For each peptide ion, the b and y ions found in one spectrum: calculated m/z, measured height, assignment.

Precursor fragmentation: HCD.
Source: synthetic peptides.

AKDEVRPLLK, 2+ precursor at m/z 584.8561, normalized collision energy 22
147.113	50	y1
200.139	50	b2
260.197	17	y2
470.334	17	y4
485.290	17	y8++
511.803	67	b9++
549.338	17	y9++
626.435	17	y5
699.378	17	b6
725.503	33	y6
854.546	33	y7
969.573	100	y8
1022.599	50	b9

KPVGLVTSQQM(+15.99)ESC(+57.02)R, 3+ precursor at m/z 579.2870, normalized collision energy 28
175.119	13	y1
226.155	6	b2
325.223	16	b3
335.150	18	y2
348.226	17	b7++
349.633	17	y5++
413.663	6	y6++
422.182	61	y3
455.771	10	b9++
477.692	5	y7++
495.329	44	b5
519.801	13	b10++
521.208	14	y8++
551.224	90	y4
571.732	11	y9++
593.318	14	b11++
594.397	67	b6
695.445	50	b7
698.260	100	y5
782.477	32	b8
826.318	66	y6
910.536	39	b9
954.377	13	y7
1038.594	16	b10
1041.409	6	y8
1142.457	6	y9

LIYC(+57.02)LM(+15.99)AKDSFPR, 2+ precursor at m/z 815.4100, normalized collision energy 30
175.119	15	y1
227.175	45	b2
272.172	20	y2
390.239	10	b3
419.240	10	y3
506.272	55	y4
550.269	15	b4
620.794	30	y10++
621.299	45	y5
663.353	5	b5
702.326	100	y11++
749.394	20	y6
758.868	25	y12++
820.431	45	y7
967.467	25	y8
1080.551	25	y9
1124.548	10	b9
1240.581	20	y10
1403.645	25	y11

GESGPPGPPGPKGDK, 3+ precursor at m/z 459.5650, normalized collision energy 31
147.113	7	y1
187.071	38	b2
262.140	2	y2
274.103	6	b3
319.161	9	y3
331.125	2	b4
349.695	3	y7++
398.222	29	y8++
426.732	14	y9++
475.259	71	y10++
523.785	100	y11++
544.309	5	y5
552.296	15	y12++
595.812	19	y13++
601.330	8	y6
698.383	28	y7
795.436	23	y8
852.457	21	y9
949.510	49	y10

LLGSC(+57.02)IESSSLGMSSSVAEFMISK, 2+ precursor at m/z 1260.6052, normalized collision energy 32
147.113	12	y1
227.175	26	b2
234.145	61	y2
284.197	14	b3
347.229	45	y3
371.229	10	b4
478.269	50	y4
531.260	33	b5
625.338	70	y5
644.344	18	b6
754.380	33	y6
773.386	19	b7
825.417	62	y7
860.418	10	b8
924.486	16	y8
947.450	5	b9
1011.518	28	y9
1034.482	10	b10
1098.550	29	y10
1147.566	7	b11
1185.582	58	y11
1204.588	4	b12
1316.622	25	y12
1335.628	7	b13
1373.644	100	y13
1486.728	40	y14
1573.760	38	y15
1660.792	24	y16
1747.824	34	y17
1876.867	23	y18
1989.951	6	y19

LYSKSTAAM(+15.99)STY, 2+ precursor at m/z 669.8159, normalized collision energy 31
182.081	99	y1
277.155	87	b2
283.129	100	y2
364.187	17	b3
370.161	18	y3
376.203	2	b7++
411.721	20	b8++
485.239	32	b9++
492.282	8	b4
517.196	12	y4
528.755	6	b10++
579.314	12	b5
588.233	5	y5
659.271	2	y6
680.361	13	b6
751.398	27	b7
822.436	63	b8
847.350	2	y8
969.471	31	b9
975.445	9	y9
1056.503	13	b10
1062.477	44	y10
1157.551	4	b11
1225.541	7	y11

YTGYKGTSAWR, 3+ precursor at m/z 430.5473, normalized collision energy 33
175.119	11	y1
265.118	4	b2
322.140	2	b3
361.198	8	y2
403.219	24	y7++
432.235	9	y3
484.751	4	y8++
513.262	15	y9++
519.267	16	y4
563.786	20	y10++
620.315	14	y5
677.337	100	y6
805.432	26	y7
968.495	3	y8

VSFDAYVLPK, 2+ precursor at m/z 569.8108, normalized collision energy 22
147.113	2	y1
187.108	63	b2
244.166	33	y2
334.176	2	b3
357.250	19	y3
449.203	12	b4
456.318	5	y4
476.761	47	y8++
520.277	12	y9++
619.381	19	y5
683.304	4	b6
690.419	26	y6
782.372	6	b7
805.445	48	y7
895.456	9	b8
952.514	100	y8
1039.546	61	y9

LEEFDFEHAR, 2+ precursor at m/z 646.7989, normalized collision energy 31
175.119	20	y1
243.134	100	b2
246.156	19	y2
330.167	6	y5++
372.177	32	b3
383.215	30	y3
387.680	5	y6++
461.214	18	y7++
512.258	26	y4
519.245	2	b4
525.736	28	y8++
590.257	23	y9++
634.272	4	b5
659.326	47	y5
774.353	59	y6
921.421	60	y7
1047.442	2	b8
1050.464	80	y8
1179.506	16	y9

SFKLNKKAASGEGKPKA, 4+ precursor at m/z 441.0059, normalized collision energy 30
218.150	12	y2
222.152	5	y4++
235.108	15	b2
250.663	32	y5++
315.203	100	y3
343.695	5	y7++
348.533	10	y11+++
359.213	5	b10+++
387.211	15	y8++
391.231	5	y12+++
421.235	10	b12+++
422.730	15	y9++
423.763	20	b7++
429.246	10	y13+++
443.298	10	y4
458.248	22	y10++
459.282	10	b8++
466.940	29	y14+++
476.287	17	b4
494.801	12	b9++
500.319	37	y5
509.639	88	y15+++
522.296	20	y11++
538.317	10	b10++
557.990	20	b16+++
558.661	34	y16+++
566.827	24	b11++
586.343	7	y12++
590.330	12	b5
629.362	17	y6
631.349	20	b12++
643.365	10	y13++
659.859	15	b13++
686.383	15	y7
699.907	10	y14++
718.425	7	b6
723.907	7	b14++
773.415	15	y8
844.452	5	y9

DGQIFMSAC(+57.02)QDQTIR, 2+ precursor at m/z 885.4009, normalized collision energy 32
173.056	14	b2
175.119	16	y1
288.203	6	y2
301.114	97	b3
389.251	9	y3
414.198	24	b4
460.716	2	y7++
517.309	23	y4
561.267	10	b5
632.336	11	y5
692.307	3	b6
760.395	11	y6
779.339	2	b7
920.425	32	y7
991.463	37	y8
1078.495	100	y9
1209.535	81	y10
1356.604	91	y11
1469.688	11	y12

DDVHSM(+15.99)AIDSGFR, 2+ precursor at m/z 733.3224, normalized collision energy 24
466.241	38	y4
467.188	25	b4
568.761	75	y10++
618.296	100	y11++
675.809	12	y12++
999.456	50	y9
1000.404	38	b9

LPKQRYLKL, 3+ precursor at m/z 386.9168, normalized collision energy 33
132.102	37	y1
211.144	7	b2
260.197	44	y2
393.735	52	b6++
410.756	13	y6++
450.277	5	b7++
467.298	44	b4
474.803	66	y7++
514.324	7	b8++
523.329	100	y8++
536.344	4	y4
692.445	16	y5
786.462	75	b6
820.504	97	y6
948.599	53	y7